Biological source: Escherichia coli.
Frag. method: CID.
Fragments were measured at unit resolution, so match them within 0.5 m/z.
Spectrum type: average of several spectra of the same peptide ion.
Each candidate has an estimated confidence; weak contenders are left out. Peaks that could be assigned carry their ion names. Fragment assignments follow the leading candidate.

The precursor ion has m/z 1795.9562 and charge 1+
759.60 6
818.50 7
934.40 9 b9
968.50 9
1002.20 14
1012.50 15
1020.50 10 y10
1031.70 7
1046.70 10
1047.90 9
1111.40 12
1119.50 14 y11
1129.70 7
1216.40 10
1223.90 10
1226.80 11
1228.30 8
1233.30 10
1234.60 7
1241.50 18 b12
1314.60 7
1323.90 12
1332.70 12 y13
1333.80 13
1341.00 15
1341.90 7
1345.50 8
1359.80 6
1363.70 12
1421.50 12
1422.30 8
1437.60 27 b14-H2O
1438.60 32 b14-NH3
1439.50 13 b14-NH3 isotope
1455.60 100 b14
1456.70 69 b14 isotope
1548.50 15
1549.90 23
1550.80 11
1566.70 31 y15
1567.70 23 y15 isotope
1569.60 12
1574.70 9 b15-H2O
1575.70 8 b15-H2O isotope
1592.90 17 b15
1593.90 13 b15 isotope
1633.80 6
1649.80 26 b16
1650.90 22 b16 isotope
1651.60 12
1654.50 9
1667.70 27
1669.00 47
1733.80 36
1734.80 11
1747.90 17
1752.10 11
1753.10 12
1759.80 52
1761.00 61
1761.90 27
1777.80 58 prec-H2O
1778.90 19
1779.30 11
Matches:
1) TKPHVNVGTIGHVDHGK, probability 99%
Modified residues: none
Calculated monoisotopic mass: 1794.9489 Da
Share of listed intensity explained: 43%
Backbone bonds with an ion: 9 of 16